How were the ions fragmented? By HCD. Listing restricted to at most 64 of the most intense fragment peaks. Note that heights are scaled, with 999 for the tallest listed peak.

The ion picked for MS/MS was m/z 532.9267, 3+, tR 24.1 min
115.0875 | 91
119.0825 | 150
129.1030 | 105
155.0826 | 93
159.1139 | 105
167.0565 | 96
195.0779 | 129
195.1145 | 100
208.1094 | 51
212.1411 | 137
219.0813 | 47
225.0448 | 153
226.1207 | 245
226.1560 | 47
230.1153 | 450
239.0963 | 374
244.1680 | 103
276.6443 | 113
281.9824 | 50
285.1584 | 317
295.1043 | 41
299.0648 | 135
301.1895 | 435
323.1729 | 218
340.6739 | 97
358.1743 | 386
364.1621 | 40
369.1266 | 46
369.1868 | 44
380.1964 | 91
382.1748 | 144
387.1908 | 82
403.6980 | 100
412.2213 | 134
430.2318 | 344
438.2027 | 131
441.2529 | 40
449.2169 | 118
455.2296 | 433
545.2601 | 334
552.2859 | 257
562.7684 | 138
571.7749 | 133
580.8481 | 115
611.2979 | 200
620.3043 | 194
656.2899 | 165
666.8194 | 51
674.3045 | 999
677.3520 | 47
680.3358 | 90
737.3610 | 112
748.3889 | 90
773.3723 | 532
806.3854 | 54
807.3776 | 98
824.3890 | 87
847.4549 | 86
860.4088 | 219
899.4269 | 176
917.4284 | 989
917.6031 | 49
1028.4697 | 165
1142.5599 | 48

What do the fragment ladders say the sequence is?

Neutral precursor mass: 1595.758 Da, from m/z 532.9267 at charge 3+.

Starting from water plus a proton (19.018), the y series reads from the C-terminus:
y2 244.1680: +225.1502 = a gap that may be K + P (this step gives no order)
y3 301.1895: +57.0215 = G
y4 430.2318: +129.0423 = E
y5 545.2601: +115.0283 = D
y6 674.3045: +129.0444 = E
y7 773.3723: +99.0678 = V
y8 860.4088: +87.0365 = S
y9 917.4284: +57.0196 = G
Interval from the last y ion to the full peptide (MH+): 679.34 = a stretch that the mass alone does not identify

Here is the b series, read from the N-terminus and starting from a proton (1.007):
b2 230.1153: +229.1080 = a gap that may be Q + T (this step gives no order)
b3 358.1743: +128.0590 = Q
b4 455.2296: +97.0553 = P
b5 552.2859: +97.0563 = P
b6 680.3358: +128.0499 = Q
b7 737.3610: +57.0252 = G
b8 824.3890: +87.0280 = S

The steps fix [gap 229.1080]QPPQGSVEDEG[gap 225.1502], where a mass stands for residues that they leave open.

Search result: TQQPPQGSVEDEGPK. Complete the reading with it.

229.1080 Da is TQ, whose residues add up to 229.106.
225.1502 Da is PK, whose residues add up to 225.148.
Peptide mass: 1595.743 Da (calculated).

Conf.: 0.99
Labelled peaks: 674.3045 -> y6 | 917.4284 -> y9 | 773.3723 -> y7 | 230.1153 -> b2 | 301.1895 -> y3 | 455.2296 -> b4 | 358.1743 -> b3 | 430.2318 -> y4 | 545.2601 -> y5 | 552.2859 -> b5 | 226.1207 -> int(QP) | 860.4088 -> y8 | 323.1729 -> int(QPP) | 611.2979 -> y12-H2O(2+) | 620.3043 -> y12(2+) | 899.4269 -> y9-H2O | 656.2899 -> y6-H2O | 1028.4697 -> y10-NH3 | 562.7684 -> y11-H2O(2+) | 412.2213 -> y4-H2O | 571.7749 -> y11(2+) | 438.2027 -> b4-NH3 | 737.3610 -> b7 | 129.1030 -> y1-H2O | 244.1680 -> y2 | 195.1145 -> int(PP) | 807.3776 -> b8-NH3 | 155.0826 -> int(GP) | 380.1964 -> int(PPQG) | 680.3358 -> b6 | 824.3890 -> b8 | 387.1908 -> y7(2+) | 806.3854 -> b8-H2O | 226.1560 -> y2-H2O